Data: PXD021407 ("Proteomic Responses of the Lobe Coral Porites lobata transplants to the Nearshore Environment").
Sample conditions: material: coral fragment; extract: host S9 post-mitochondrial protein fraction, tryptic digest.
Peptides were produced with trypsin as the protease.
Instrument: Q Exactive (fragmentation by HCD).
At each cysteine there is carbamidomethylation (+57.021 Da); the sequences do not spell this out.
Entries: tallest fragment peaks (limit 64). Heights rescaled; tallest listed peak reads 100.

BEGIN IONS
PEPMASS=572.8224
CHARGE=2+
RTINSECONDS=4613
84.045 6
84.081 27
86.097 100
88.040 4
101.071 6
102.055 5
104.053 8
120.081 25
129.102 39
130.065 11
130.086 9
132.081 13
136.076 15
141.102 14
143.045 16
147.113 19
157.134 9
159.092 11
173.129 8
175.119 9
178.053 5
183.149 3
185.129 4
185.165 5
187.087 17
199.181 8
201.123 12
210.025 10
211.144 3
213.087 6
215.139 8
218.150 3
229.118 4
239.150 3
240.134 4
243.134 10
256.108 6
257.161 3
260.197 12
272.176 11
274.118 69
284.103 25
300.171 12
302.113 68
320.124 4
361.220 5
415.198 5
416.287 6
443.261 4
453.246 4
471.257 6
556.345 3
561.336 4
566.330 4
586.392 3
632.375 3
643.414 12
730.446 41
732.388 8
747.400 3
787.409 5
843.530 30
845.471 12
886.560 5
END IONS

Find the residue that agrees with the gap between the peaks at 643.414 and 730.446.
The difference is 87.032, which corresponds to serine (S), residue mass 87.032.

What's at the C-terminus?
K, lysine.

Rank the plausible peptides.
- DWLSGGLGVLK (confidence 99%)

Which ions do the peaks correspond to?
imm. K-NH3 84.081
imm. L/I 86.097
a1 88.040
y1-H2O 129.102
y1-NH3 130.086
y1 147.113
imm. W 159.092
internal LS-CO 173.129
internal LS 201.123
y2 260.197
internal WL-CO 272.176
a2 274.118
b2-H2O 284.103
internal WL 300.171
b2 302.113
b3 415.198
y4 416.287
y6 586.392
y7 643.414
y8 730.446
y9 843.530

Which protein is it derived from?
Lipoprotein (PLOB_00004657, A0ABN8N7S1), residues 61 to 71.